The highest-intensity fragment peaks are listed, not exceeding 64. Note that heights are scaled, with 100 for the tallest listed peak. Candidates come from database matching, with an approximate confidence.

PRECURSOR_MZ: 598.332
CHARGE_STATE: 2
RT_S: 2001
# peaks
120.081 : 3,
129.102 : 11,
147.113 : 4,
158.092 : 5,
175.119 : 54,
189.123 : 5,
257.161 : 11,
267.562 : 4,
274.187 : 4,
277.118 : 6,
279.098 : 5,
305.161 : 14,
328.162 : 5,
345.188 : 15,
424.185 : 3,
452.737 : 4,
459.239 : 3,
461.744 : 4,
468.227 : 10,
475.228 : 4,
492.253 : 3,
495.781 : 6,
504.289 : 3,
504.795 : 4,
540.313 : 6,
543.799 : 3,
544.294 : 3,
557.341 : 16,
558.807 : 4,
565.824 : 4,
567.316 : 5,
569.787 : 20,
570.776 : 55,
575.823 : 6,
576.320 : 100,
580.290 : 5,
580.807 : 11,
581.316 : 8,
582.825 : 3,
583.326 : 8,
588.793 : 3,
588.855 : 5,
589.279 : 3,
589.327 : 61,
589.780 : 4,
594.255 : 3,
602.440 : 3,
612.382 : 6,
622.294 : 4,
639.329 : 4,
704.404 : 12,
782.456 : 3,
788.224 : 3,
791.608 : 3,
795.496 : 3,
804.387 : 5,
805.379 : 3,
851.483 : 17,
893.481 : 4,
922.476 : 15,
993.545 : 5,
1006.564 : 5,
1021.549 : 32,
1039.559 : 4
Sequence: TSRFFPSVVR
Reliability: almost certain
Backbone bonds with an ion: 6 of 9
Neutral mass: 1194.649 Da
Stretches of unproven order: T1-S2, P6-V8
What each peak is:
parent-H2O^2+: 589.327
y1: 175.119
b9: 1021.549
y7: 851.483
y5: 557.341
b8: 922.476
b3: 345.188
y6: 704.404
y2-NH3: 257.161
y5-NH3: 540.313
y8-NH3^2+: 495.781
y1-NH3: 158.092
b3-NH3: 328.162
b8^2+: 461.744
b4-NH3: 475.228
b5-NH3: 622.294
b8-H2O^2+: 452.737
b5: 639.329
y2: 274.187
b4: 492.253
y8^2+: 504.289
imm(F): 120.081

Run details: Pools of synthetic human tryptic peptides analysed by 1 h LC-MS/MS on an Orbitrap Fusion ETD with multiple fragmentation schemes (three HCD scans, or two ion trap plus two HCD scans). Fragment ions were generated by HCD. The peptides are synthetic standards.